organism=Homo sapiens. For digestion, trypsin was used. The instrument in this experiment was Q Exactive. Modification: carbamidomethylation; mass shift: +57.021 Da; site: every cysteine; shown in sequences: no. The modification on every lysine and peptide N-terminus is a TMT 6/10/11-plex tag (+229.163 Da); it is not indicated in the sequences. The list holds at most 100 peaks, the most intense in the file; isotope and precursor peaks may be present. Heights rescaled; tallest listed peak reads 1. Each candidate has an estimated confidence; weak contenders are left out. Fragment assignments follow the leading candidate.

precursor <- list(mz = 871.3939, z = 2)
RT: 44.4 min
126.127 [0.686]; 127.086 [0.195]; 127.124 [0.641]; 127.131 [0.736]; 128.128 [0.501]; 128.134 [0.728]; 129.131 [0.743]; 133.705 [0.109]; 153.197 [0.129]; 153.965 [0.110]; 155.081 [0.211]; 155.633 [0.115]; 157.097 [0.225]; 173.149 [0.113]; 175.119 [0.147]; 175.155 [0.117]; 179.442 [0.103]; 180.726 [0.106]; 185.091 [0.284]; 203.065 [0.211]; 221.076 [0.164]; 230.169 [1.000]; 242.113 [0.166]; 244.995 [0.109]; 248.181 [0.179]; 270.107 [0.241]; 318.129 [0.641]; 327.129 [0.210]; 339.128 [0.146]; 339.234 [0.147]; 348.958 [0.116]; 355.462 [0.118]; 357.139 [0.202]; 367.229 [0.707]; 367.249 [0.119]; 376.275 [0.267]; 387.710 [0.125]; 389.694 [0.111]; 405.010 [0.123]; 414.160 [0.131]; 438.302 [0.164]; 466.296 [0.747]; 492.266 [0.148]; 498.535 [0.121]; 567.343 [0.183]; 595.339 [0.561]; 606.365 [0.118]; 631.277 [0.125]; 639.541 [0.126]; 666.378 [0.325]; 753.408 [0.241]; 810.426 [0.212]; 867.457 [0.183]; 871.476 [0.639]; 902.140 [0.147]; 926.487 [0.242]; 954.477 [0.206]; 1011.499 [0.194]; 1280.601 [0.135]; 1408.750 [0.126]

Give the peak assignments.
126.127 reporter ion; 127.086 internal GP-CO; 127.124 reporter ion; 127.131 reporter ion; 128.128 reporter ion; 128.134 reporter ion; 129.131 reporter ion; 155.081 internal GP; 157.097 internal PS-CO; 185.091 internal PS; 203.065 y2-H2O; 221.076 y2; 230.169 tag ion; 242.113 internal SGP; 270.107 internal PGD; 318.129 y3; 327.129 internal GPGD; 339.234 a1; 357.139 y4-H2O; 367.229 b1; 414.160 internal PGDSG; 438.302 a2; 466.296 b2; 567.343 a3; 595.339 b3; 666.378 b4; 753.408 b5; 810.426 b6; 867.457 b7; 926.487 a8; 954.477 b8; 1011.499 b9; 1280.601 b12

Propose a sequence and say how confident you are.
1) HVEASGGSGPGDSGPSD, 0.99

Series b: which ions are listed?
b1, b2, b3, b4, b5, b6, b7, b8, b9 and b12.

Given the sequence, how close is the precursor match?
The mass error is -1.2 ppm, as the calculated m/z is 871.3950.

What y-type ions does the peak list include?
y2 and y3.

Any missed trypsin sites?
No missed sites.